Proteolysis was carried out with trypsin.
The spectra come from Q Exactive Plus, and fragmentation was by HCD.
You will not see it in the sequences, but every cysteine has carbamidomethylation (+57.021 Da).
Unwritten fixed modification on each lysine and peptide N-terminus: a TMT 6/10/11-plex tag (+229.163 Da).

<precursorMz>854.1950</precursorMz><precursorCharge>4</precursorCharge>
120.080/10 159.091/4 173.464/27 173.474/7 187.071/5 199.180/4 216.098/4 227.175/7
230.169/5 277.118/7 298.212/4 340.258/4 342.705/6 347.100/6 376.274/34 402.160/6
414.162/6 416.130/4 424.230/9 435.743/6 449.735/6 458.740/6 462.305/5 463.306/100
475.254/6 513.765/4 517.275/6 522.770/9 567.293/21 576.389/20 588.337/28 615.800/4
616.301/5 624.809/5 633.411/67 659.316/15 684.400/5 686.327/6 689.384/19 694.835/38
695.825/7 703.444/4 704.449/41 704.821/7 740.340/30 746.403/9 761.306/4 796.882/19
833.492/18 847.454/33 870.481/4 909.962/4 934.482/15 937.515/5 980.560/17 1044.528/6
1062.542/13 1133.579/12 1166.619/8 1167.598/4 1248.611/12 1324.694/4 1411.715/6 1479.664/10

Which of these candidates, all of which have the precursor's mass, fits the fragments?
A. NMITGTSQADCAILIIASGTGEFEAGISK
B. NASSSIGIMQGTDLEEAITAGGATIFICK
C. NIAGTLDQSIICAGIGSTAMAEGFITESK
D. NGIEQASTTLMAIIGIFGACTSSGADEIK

NMITGTSQADCAILIIASGTGEFEAGISK, candidate A.

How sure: secure, 99%
Fragment annotation:
m/z 376.274: y1
m/z 463.306: y2
m/z 576.389: y3
m/z 633.411: y4
m/z 704.449: y5
m/z 833.492: y6
m/z 980.560: y7
m/z 1166.619: y9
m/z 1324.694: y11
m/z 1411.715: y12
m/z 475.254: b2
m/z 588.337: b3
m/z 689.384: b4
m/z 746.403: b5
m/z 847.454: b6
m/z 934.482: b7
m/z 1062.542: b8
m/z 1133.579: b9
m/z 1248.611: b10
m/z 1479.664: b12
m/z 1167.598: y21-18(2+)
m/z 1044.528: b8-18
m/z 187.071: internal AD
m/z 199.180: internal IL-28
m/z 216.098: internal SQ
m/z 227.175: internal IL
m/z 277.118: internal EF
m/z 298.212: internal AIL
m/z 340.258: internal ILI
m/z 347.100: internal ADC
m/z 402.160: internal SQAD
m/z 120.080: imm. F
m/z 230.169: tag ion